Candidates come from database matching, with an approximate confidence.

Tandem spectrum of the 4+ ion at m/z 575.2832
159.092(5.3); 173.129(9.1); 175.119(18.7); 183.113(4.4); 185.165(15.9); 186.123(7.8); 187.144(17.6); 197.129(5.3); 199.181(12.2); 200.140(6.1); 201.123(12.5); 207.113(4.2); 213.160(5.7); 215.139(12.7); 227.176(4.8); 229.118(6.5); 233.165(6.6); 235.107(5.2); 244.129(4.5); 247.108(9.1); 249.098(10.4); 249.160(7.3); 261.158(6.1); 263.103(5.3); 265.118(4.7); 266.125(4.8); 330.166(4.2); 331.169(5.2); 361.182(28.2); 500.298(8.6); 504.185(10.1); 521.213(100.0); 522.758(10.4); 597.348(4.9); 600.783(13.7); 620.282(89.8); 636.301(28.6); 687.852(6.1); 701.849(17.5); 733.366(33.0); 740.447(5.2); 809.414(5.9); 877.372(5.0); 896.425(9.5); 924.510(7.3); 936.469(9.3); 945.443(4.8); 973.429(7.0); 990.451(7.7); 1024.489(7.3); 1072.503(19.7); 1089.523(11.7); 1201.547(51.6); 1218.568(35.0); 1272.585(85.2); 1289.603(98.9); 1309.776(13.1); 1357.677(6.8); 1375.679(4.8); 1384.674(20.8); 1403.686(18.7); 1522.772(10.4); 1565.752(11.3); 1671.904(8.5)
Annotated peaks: 175.119 is y1, 361.182 is y3, 521.213 is y4, 620.282 is y5, 733.366 is y6, 896.425 is y7, 266.125 is b2, 877.372 is b7, 990.451 is b8, 1089.523 is b9, 1218.568 is b10, 1289.603 is b11, 701.849 is b12^2+, 1565.752 is b13, 504.185 is y4-NH3, 249.098 is b2-NH3, 973.429 is b8-NH3, 1072.503 is b9-NH3, 1201.547 is b10-NH3, 600.783 is b10-H2O^2+, 1272.585 is b11-NH3, 636.301 is b11-H2O^2+, 1384.674 is b12-H2O, 185.165 is int. LV-CO, 201.123 is int. VE-CO, 213.160 is int. LV, 229.118 is int. VE
Match: QHLC[Carbamidomethyl]GSH[Carbamidomethyl]LVEALYLVC[Carbamidomethyl]GER (70%); else anything else (30%)

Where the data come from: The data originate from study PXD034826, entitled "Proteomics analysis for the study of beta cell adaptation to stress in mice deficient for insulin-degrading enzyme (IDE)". Species of origin: Mus musculus. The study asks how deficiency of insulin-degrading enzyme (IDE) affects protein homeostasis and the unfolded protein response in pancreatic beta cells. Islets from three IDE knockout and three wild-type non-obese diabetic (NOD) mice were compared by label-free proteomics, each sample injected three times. Sample conditions: strain: NOD; material: pancreatic islets. Digested with trypsin. Instrument used: timsTOF. Where isotope peaks gave a fragment's charge, it was converted to its singly charged m/z.